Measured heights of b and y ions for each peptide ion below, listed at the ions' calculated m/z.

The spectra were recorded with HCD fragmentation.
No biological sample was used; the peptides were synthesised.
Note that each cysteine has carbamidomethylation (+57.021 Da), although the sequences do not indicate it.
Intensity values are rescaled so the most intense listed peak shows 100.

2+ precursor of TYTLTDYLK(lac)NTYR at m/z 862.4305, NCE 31
175.119 : 30% [y1]
265.118 : 100% [b2]
338.182 : 27% [y2]
366.166 : 66% [b3]
433.740 : 1% [y6 2+]
439.230 : 16% [y3]
479.250 : 8% [b4]
515.272 : 1% [y7 2+]
553.273 : 44% [y4]
580.298 : 3% [b5]
586.298 : 1% [b9 2+]
623.309 : 1% [y9 2+]
695.325 : 4% [b6]
753.389 : 61% [y5]
858.388 : 2% [b7]
866.473 : 49% [y6]
971.472 : 1% [b8]
1029.536 : 58% [y7]
1144.563 : 58% [y8]
1245.611 : 91% [y9]
1358.695 : 34% [y10]
1459.743 : 38% [y11]

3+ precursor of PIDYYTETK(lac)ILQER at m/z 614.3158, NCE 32
175.119 : 64% [y1]
211.144 : 18% [b2]
273.156 : 7% [y4 2+]
304.162 : 22% [y2]
326.171 : 32% [b3]
329.698 : 2% [y5 2+]
429.756 : 9% [y6 2+]
432.220 : 46% [y3]
480.280 : 7% [y7 2+]
489.234 : 23% [b4]
545.304 : 100% [y4]
592.280 : 2% [b9 2+]
652.298 : 15% [b5]
658.388 : 63% [y5]
753.345 : 18% [b6]
858.504 : 14% [y6]
872.444 : 16% [y13 2+]
882.388 : 12% [b7]
959.552 : 19% [y7]
983.436 : 11% [b8]
1088.595 : 4% [y8]
1189.642 : 5% [y9]
1296.636 : 3% [b10]

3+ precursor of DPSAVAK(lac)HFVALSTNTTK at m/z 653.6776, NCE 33
147.113 : 9% [y1]
213.087 : 36% [b2]
248.160 : 14% [y2]
300.119 : 28% [b3]
349.208 : 16% [y3]
371.156 : 19% [b4]
439.722 : 10% [b8 2+]
463.251 : 12% [y4]
470.225 : 10% [b5]
541.262 : 9% [b6]
564.299 : 20% [y5]
609.828 : 31% [y11 2+]
651.331 : 57% [y6]
709.886 : 19% [y12 2+]
745.404 : 34% [y13 2+]
764.415 : 41% [y7]
794.938 : 27% [y14 2+]
830.457 : 33% [y15 2+]
835.452 : 100% [y8]
873.973 : 55% [y16 2+]
934.520 : 64% [y9]
1025.505 : 8% [b9]
1081.589 : 58% [y10]
1218.648 : 34% [y11]
1418.764 : 8% [y12]

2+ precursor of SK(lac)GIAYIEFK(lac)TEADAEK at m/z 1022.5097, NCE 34
147.113 : 10% [y1]
276.155 : 4% [y2]
288.155 : 53% [b2]
345.177 : 100% [b3]
347.193 : 11% [y3]
458.261 : 14% [b4]
462.219 : 10% [y4]
529.298 : 12% [b5]
533.257 : 22% [y5]
641.340 : 5% [b10 2+]
662.299 : 22% [y6]
692.361 : 6% [b6]
763.347 : 35% [y7]
963.463 : 15% [y8]
1110.531 : 22% [y9]
1239.574 : 36% [y10]
1352.658 : 21% [y11]
1515.721 : 27% [y12]
1586.758 : 25% [y13]
1756.864 : 7% [y15]

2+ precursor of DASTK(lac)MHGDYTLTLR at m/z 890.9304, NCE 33
175.119 : 100% [y1]
187.071 : 10% [b2]
288.203 : 10% [y2]
389.251 : 8% [y3]
538.280 : 25% [y9 2+]
575.267 : 9% [b5]
603.382 : 10% [y5]
703.858 : 9% [y11 2+]
766.446 : 24% [y6]
797.898 : 11% [y13 2+]
833.417 : 14% [y14 2+]
843.367 : 10% [b7]
881.473 : 11% [y7]
938.494 : 78% [y8]
1075.553 : 74% [y9]
1206.594 : 65% [y10]
1406.710 : 13% [y11]